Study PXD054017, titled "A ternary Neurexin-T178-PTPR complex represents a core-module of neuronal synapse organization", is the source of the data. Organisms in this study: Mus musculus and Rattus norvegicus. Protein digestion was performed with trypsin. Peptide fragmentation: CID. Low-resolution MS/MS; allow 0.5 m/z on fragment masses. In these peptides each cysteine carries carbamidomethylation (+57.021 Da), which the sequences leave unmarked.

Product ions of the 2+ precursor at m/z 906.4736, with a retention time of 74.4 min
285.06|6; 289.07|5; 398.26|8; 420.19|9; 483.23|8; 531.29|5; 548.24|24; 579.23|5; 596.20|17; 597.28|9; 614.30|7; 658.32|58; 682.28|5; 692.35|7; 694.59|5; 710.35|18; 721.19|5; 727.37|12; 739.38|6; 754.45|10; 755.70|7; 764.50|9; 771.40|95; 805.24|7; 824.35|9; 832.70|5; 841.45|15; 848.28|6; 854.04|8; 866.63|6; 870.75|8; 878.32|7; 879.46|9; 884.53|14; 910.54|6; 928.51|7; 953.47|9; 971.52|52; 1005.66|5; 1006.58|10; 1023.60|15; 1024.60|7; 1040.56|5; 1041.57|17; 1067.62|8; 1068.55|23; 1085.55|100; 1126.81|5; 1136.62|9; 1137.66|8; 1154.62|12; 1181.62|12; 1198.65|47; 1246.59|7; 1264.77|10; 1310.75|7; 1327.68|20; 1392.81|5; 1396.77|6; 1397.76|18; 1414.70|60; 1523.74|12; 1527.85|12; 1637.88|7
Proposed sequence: no reliable match
Neutral mass: 1810.933 Da